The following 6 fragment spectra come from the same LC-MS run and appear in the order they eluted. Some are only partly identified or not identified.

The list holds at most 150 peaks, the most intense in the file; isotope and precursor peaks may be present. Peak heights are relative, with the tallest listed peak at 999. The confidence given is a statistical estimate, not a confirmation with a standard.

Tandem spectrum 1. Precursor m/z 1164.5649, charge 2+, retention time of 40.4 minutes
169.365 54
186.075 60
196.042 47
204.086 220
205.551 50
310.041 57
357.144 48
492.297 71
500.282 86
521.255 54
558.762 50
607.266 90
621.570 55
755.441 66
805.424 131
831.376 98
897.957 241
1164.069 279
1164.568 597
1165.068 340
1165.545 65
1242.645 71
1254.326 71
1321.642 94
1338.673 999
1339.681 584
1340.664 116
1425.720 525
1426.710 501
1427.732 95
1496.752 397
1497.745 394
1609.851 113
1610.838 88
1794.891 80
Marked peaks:
  500.282 y5
  755.441 y7 +VR
  1338.673 y13
  1425.720 y14 +S
  1496.752 y15 +A
  1609.851 y16 +L
  805.424 y16 2+
  1794.891 y18 +GQ
  897.957 y18 2+
  831.376 b9
  1321.642 y13-NH3
  1164.069 precursor 2+
  1164.568 precursor 2+ isotope
  1165.068 precursor 2+ 2nd isotope
  1339.681 y13 isotope
  1497.745 y15 isotope
What it could be:
1. ASSATDGQLASPGENGEVRPGQAK via the M+1 peak - strong, 90%

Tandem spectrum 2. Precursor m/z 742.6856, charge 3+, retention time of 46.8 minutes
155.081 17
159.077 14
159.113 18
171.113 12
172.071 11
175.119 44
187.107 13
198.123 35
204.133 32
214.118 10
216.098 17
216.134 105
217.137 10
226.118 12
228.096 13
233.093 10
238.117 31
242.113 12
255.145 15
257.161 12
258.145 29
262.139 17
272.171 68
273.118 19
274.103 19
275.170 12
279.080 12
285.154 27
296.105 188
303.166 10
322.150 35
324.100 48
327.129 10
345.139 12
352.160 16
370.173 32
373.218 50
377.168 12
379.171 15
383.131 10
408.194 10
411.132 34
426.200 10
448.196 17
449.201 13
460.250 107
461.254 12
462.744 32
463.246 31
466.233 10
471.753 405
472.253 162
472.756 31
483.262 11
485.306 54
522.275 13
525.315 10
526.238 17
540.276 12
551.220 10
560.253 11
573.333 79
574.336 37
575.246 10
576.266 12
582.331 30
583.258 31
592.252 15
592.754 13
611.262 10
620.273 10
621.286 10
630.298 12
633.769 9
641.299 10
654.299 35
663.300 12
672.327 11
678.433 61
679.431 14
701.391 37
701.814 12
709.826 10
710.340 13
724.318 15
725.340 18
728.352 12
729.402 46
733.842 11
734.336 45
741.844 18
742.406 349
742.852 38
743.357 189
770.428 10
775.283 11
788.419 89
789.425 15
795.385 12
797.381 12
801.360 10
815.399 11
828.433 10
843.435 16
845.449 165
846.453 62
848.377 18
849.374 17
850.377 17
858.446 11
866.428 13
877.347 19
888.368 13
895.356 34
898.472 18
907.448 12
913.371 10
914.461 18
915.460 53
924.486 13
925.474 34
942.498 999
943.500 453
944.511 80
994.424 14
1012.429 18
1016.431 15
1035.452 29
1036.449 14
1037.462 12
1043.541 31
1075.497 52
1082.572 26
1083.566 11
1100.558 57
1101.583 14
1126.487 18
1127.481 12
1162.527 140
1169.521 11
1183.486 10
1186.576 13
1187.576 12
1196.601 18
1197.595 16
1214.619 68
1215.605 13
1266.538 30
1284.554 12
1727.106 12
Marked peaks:
  175.119 y1 +R
  272.171 y2 +P
  373.218 y3 +T
  460.250 y4 +S
  573.333 y5 +L
  701.391 y6 +Q
  788.419 y7 +S
  845.449 y8 +G
  942.498 y9 +P
  471.753 y9 2+
  1043.541 y10 +T
  522.275 y10 2+
  1100.558 y11 +G
  1214.619 y12 +N
  216.134 b2 +SK
  383.131 b3 +S[+79.9663]
  551.220 b5 +PA
  913.371 b9
  1012.429 b10 +V
  1183.486 b12 +NG
  592.252 b12 2+
  1284.554 b13 +T
  255.145 y2-NH3
  924.486 y9-H2O
  925.474 y9-NH3
  462.744 y9-H2O 2+
  1196.601 y12-H2O
  198.123 b2-H2O
  285.154 b3-H3PO4
  540.276 b6-H3PO4
  728.352 b8-H3PO4
  895.356 b9-H2O
  408.194 b9-H3PO4 2+
  914.461 b10-H3PO4
  994.424 b10-H2O
  1186.576 b13-H3PO4
  1266.538 b13-H2O
  633.769 b13-H2O 2+
  155.081 internal PG
  159.077 internal AS
  159.113 internal SV-CO
  172.071 internal NG
  187.107 internal SV
  214.118 internal VN
  216.098 internal SQ
  242.113 internal PGS
  273.118 internal NGT
  370.173 internal NGTP
  217.137 b2 isotope
  461.254 y4 isotope
  463.246 y9-H2O 2+ isotope
  472.253 y9 2+ isotope
  472.756 y9 2+ 2nd isotope
  574.336 y5 isotope
  592.754 b12 2+ isotope
  789.425 y7 isotope
  846.453 y8 isotope
  943.500 y9 isotope
  944.511 y9 2nd isotope
  1187.576 b13-H3PO4 isotope
  1197.595 y12-H2O isotope
What it could be:
1. SKS[+79.9663]PASTSSVNGTPGSQLSTPR - weak, 60%
2. SKSPAS[+79.9663]TSSVNGTPGSQLSTPR - very weak, 15%
3. SKSPAST[+79.9663]SSVNGTPGSQLSTPR - very weak, 10%
4. SKSPASTS[+79.9663]SVNGTPGSQLSTPR - very weak, 10%
The fragments leave the site open.

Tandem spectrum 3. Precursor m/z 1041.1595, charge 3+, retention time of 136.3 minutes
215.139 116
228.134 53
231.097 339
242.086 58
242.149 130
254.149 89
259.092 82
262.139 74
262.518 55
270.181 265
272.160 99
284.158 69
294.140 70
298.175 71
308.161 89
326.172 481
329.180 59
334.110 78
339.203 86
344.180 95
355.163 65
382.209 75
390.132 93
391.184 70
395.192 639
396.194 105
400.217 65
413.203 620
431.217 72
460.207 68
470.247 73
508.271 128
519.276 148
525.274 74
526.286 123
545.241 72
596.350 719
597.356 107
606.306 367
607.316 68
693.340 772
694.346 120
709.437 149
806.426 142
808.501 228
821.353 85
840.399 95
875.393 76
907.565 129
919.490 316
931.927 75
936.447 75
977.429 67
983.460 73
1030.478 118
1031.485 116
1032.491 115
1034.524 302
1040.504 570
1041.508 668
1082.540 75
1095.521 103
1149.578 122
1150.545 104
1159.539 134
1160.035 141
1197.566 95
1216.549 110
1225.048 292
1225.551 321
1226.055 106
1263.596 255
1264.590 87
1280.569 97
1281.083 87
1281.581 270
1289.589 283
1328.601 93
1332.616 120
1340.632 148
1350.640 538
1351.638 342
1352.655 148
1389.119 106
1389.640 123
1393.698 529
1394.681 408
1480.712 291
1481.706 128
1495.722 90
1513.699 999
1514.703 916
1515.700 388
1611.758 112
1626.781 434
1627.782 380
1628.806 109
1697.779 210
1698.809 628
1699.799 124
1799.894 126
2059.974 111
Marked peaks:
  262.139 y2 +DK
  391.184 y3 +E
  519.276 y4 +K
  606.306 y5 +S
  693.340 y6 +S
  806.426 y7 +L
  919.490 y8 +L
  1034.524 y9 +D
  1149.578 y10 +D
  1263.596 y11 +N
  1350.640 y12 +S
  1513.699 y13 +Y
  1626.781 y14 +I
  2059.974 y18
  1030.478 y18 2+
  1159.539 y20 2+ +EE
  1225.048 y21 2+ +M
  1389.119 y24 2+ +SLQ
  231.097 b2 +ET
  344.180 b3 +I
  431.217 b4 +S
  1332.616 y12-H2O
  840.399 y15-H2O 2+
  1150.545 y20-H2O 2+
  1216.549 y21-NH3 2+
  1280.569 y22-NH3 2+
  326.172 b3-H2O
  413.203 b4-H2O
  526.286 b5-H2O
  215.139 internal TI
  242.149 internal LQ
  259.092 internal EE
  329.180 internal SLQ
  390.132 internal MEE
  400.217 internal NTAI
  694.346 y6 isotope
  1160.035 y20 2+ isotope
  1225.551 y21 2+ isotope
  1226.055 y21 2+ 2nd isotope
  1264.590 y11 isotope
  1351.638 y12 isotope
  1514.703 y13 isotope
  1515.700 y13 2nd isotope
  1627.782 y14 isotope
What it could be:
1. ETISLQMEEFNTAIYSNDDLLSSKEDK via the M+1 peak - strong, 90%
2. ETISLQ[+0.9840]MEEFNTAIYSNDDLLSSKEDK - very weak, 10%
A deamidated peptide is hard to tell from a heavier isotope of the unmodified one.

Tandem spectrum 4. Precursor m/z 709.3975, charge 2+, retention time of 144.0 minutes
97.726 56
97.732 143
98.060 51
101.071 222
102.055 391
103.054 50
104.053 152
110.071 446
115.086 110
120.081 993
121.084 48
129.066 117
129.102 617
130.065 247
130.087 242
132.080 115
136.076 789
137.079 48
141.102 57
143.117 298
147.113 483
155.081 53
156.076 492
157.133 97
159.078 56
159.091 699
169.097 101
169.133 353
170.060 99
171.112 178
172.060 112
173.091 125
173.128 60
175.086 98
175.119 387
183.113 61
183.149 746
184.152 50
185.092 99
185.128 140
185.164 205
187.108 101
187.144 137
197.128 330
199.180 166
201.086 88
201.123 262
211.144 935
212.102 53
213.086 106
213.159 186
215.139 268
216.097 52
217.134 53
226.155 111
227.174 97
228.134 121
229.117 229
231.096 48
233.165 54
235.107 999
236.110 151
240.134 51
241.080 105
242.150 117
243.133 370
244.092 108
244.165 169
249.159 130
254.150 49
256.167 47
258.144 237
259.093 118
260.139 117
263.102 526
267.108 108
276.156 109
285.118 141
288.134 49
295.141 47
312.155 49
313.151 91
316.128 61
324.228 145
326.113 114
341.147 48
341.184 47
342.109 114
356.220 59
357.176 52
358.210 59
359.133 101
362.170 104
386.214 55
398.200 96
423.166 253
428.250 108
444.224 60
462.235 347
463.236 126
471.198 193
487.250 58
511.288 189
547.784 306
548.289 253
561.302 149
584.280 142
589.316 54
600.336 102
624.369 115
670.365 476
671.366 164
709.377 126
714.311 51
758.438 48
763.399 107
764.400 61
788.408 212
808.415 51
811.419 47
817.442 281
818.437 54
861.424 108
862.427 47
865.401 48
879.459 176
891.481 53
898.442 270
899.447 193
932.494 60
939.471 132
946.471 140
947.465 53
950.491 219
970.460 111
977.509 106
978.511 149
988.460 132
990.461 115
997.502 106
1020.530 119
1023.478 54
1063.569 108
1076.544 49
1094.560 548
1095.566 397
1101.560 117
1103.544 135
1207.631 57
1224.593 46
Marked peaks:
  156.076 y1 +H
  285.118 y2 +E
  471.198 y3 +W
  584.280 y4 +L
  898.442 y7 +SNI
  997.502 y8 +V
  1094.560 y9 +P
  547.784 y9 2+
  211.144 b2 +IP
  324.228 b3 +L
  267.108 y2-H2O
  1076.544 y9-H2O
  183.149 a2
  398.200 internal PVSN
  428.250 internal SNIL
  511.288 internal PVSNI
  624.369 internal PVSNIL
  102.055 imm(E)
  110.071 imm(H)
  159.091 imm(W)
  184.152 a2 isotope
  548.289 y9 2+ isotope
  899.447 y7 isotope
  1095.566 y9 isotope
What it could be:
1. IPLPVSNILWEH - very strong, 99%

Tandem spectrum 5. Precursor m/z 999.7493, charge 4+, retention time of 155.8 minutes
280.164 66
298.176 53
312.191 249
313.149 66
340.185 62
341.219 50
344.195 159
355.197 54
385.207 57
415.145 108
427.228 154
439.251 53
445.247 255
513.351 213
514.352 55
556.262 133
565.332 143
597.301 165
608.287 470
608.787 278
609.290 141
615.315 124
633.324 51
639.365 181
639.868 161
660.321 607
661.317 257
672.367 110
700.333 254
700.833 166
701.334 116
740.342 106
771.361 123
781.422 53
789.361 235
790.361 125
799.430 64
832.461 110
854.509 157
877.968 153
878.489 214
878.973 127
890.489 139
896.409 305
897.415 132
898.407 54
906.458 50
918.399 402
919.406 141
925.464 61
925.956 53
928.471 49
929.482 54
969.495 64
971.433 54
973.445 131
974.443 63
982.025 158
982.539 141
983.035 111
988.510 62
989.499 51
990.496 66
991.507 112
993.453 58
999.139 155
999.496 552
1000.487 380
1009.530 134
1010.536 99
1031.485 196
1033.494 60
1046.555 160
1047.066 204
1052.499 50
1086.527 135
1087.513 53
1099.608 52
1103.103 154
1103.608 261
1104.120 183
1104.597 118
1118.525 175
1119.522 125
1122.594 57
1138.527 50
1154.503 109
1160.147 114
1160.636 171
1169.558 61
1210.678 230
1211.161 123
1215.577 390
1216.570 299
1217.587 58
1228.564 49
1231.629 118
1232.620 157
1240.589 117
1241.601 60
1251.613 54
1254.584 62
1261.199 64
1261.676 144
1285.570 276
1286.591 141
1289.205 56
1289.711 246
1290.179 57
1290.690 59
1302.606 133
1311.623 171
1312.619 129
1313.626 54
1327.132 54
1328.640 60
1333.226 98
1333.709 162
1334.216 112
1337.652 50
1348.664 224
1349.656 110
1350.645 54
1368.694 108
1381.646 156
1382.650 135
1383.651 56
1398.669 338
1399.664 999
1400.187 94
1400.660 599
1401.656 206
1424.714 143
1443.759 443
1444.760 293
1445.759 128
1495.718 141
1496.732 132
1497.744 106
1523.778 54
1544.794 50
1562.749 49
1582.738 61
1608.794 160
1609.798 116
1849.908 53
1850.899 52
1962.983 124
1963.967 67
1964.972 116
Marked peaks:
  660.321 y6
  789.361 y7 +E
  918.399 y8 +E
  1031.485 y9 +L
  1118.525 y10 +S
  1215.577 y11 +P
  608.287 y11 2+
  1302.606 y12 +S
  1399.664 y13 +P
  700.333 y13 2+
  385.207 b4
  633.324 b6 +FT
  771.361 y7-H2O
  1285.570 y12-NH3
  1381.646 y13-H2O
  1495.718 y14-NH3
  615.315 b6-H2O
  969.495 b10-H2O
  1232.620 b23-H2O 2+
  280.164 internal TPV-H2O
  298.176 internal TPV
  313.149 internal PSQ
  344.195 internal PVF
  355.197 internal PGSL
  415.145 internal PSDD
  445.247 internal TPVF
  556.262 internal PSLEE
  565.332 internal PGSLPI
  608.787 y11 2+ isotope
  609.290 y11 2+ 2nd isotope
  700.833 y13 2+ isotope
  701.334 y13 2+ 2nd isotope
  790.361 y7 isotope
  919.406 y8 isotope
  1119.522 y10 isotope
  1216.570 y11 isotope
  1382.650 y13-H2O isotope
  1383.651 y13-H2O 2nd isotope
  1400.660 y13 isotope
  1401.656 y13 2nd isotope
  1496.732 y14-NH3 isotope
  1497.744 y14-NH3 2nd isotope
What it could be:
1. STPVFTPGSLPIPSQPEFSHDIFIPSPSLEEPSDDVK via the M+2 peak - strong, 90%

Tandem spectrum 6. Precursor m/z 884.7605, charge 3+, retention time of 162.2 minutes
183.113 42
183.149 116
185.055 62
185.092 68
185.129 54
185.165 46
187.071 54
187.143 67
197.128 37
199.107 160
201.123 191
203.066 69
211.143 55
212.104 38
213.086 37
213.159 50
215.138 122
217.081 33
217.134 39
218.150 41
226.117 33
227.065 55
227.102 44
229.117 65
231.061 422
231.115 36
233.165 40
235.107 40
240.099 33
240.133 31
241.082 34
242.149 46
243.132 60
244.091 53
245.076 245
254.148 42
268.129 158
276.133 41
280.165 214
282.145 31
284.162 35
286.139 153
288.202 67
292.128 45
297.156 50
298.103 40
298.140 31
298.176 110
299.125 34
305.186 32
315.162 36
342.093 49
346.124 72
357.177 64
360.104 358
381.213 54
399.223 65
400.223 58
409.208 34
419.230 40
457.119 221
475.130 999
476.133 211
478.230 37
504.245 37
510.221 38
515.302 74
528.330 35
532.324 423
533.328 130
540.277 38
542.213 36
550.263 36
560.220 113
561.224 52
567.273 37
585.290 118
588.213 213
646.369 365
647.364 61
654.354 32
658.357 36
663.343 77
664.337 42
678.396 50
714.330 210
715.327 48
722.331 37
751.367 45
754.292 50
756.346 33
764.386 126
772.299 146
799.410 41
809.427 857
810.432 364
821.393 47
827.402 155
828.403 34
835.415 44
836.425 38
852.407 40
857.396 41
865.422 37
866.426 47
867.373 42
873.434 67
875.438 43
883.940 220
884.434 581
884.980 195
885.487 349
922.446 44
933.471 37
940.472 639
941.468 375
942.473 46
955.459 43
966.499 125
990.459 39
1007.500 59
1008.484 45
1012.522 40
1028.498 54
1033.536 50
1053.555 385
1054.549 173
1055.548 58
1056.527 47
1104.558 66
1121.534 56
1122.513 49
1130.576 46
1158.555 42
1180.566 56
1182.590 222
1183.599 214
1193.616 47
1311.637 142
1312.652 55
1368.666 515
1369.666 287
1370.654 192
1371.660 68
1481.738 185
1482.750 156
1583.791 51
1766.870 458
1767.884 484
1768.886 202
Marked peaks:
  288.202 y2 +LR
  532.324 y4 +PF
  646.369 y5 +N
  809.427 y6 +Y
  940.472 y7 +M
  1053.555 y8 +L
  1182.590 y9 +E
  1311.637 y10 +E
  1368.666 y11 +G
  1481.738 y12 +L
  835.415 y14 2+ +ST
  1766.870 y15 +P
  933.471 y16 2+ +V
  231.061 b2 +DD
  360.104 b3 +E
  475.130 b4 +D
  588.213 b5 +I
  515.302 y4-NH3
  875.438 y15-NH3 2+
  342.093 b3-H2O
  457.119 b4-H2O
  867.373 b8-H2O
  203.066 a2
  560.220 a5
  183.113 internal TV-H2O
  183.149 internal IP-CO
  185.092 internal PS
  187.071 internal GE
  187.143 internal TL-CO
  197.128 internal VP
  199.107 internal PT
  201.123 internal TV
  211.143 internal IP
  212.104 internal NP
  215.138 internal TL
  217.081 internal DE-CO
  227.065 internal DE-H2O
  229.117 internal DI
  243.132 internal EL
  245.076 internal DE
  268.129 internal PST-H2O
  280.165 internal PTV-H2O
  284.162 internal VPS
  286.139 internal PST
  298.176 internal PTV
  399.223 internal PSTL
  585.290 internal PSTLGE
  476.133 b4 isotope
  533.328 y4 isotope
  561.224 a5 isotope
  810.432 y6 isotope
  941.468 y7 isotope
  942.473 y7 2nd isotope
  1183.599 y9 isotope
  1369.666 y11 isotope
  1482.750 y12 isotope
  1767.884 y15 isotope
  1768.886 y15 2nd isotope
What it could be:
1. DDEDIPTVPSTLGEELMYNPFLR via the M+1 peak - very strong, 99%

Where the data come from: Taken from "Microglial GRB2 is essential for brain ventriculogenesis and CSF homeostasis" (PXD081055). The sample was sourced from Mus musculus. Experimental condition: material: whole brain; genotype: microglia-specific Grb2 knockout (Cx3cr1-Cre Grb2 fl/fl); health: hydrocephalus. The digest was prepared with trypsin. MS instrument: Q Exactive Plus | fragmentation: HCD.